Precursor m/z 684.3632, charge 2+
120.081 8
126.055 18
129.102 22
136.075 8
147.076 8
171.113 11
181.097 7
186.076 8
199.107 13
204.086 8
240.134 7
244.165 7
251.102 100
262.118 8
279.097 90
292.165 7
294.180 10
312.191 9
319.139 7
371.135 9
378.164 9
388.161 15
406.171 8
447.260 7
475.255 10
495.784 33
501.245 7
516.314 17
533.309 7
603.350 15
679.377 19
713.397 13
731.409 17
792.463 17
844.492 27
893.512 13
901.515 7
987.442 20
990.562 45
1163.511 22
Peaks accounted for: 147.076 (y2), 516.314 (y5), 679.377 (y6), 792.463 (y7), 893.512 (y8), 447.260 (y8++), 990.562 (y9), 495.784 (y9++), 279.097 (b2), 378.164 (b3), 251.102 (a2), 171.113 (LG internal), 181.097 (PT-H2O internal), 199.107 (PT internal), 292.165 (YK internal), 294.180 (PTL-H2O internal), 312.191 (PTL internal), 475.255 (PTLY internal), 533.309 (LYKQ internal), 603.350 (PTLYK internal), 731.409 (PTLYKQ internal), 136.075 (immonium Y)
Best hit: DYVPTLYKQLGA, probability 0.99
Chemical formula: C64H98N14O19
Precursor mass error: -1.0 ppm
Cleavages seen: 7 of 11
Source protein: Uncharacterized protein LOC103511519 (LOC103511519, A0A1S3D4U3)
Protein positions: 590-601
Neutral mass: 1366.712 Da
Stretches of unproven order: D1-Y2, K8-L10, G11-A12

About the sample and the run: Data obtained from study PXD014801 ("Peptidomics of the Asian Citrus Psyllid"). The biological material was derived from Diaphorina citri. No protease step here; the peptides were measured undigested. The spectra were recorded on Orbitrap Fusion Lumos.